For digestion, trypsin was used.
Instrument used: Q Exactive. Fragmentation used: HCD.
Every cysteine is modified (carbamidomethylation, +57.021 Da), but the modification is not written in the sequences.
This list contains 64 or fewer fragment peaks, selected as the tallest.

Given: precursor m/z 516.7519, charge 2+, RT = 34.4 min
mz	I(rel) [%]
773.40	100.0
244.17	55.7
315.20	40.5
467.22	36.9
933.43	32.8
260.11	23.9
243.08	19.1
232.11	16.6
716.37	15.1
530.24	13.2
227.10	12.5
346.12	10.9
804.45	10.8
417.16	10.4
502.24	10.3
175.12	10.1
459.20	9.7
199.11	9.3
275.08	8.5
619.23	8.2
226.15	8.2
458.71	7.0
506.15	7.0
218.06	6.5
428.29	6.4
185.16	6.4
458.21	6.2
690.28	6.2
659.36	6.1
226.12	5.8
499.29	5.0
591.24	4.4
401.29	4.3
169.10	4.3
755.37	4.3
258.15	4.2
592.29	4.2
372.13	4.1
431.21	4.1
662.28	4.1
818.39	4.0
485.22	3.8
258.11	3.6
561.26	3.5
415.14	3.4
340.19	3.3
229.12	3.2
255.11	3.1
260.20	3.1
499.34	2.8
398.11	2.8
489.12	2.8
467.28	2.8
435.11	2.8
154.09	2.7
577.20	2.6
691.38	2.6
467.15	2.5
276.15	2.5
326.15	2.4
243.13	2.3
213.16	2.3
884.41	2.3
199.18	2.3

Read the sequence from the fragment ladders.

Charge 2+ and m/z 516.7519 put the neutral mass of the precursor at 1031.489 Da.

Here is the y series, read from the C-terminus and starting from water plus a proton (19.018):
y2 244.17: +225.15 = a gap that fits K + P (order open)
y3 315.20: +71.03 = A
y4 428.29: +113.09 = L/I
y6 659.36: +231.07 = a gap that fits A + C(+57.02) (order open)
y7 716.37: +57.01 = G
y8 773.40: +57.03 = G
y9 933.43: +160.03 = C(+57.02)
The gap from the last y ion to the whole peptide (MH+) is 99.07, which corresponds to V

Reading, N- to C-terminus: VCGG[gap 231.07]LA[gap 225.15] (unresolved stretches are given as masses). L is written for L/I.

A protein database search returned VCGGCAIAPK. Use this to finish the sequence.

C[+57.0215]A weighs 231.068, for the gap of 231.07.
PK weighs 225.148, for the gap of 225.15.
Total: 1031.489 Da calculated, 1031.489 Da from the precursor.

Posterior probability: 99%
Assigned peaks: 169.10 [int. AP], 218.06 [int. CG], 226.15 [y(2)-H2O], 232.11 [a(2)], 244.17 [y(2)], 260.11 [b(2)], 275.08 [int. CGG], 315.20 [y(3)], 346.12 [int. GGCA], 428.29 [y(4)], 435.11 [int. CGGC], 458.71 [y(9)-NH3^2+], 467.22 [y(9)^2+], 659.36 [y(6)], 716.37 [y(7)], 773.40 [y(8)], 933.43 [y(9)]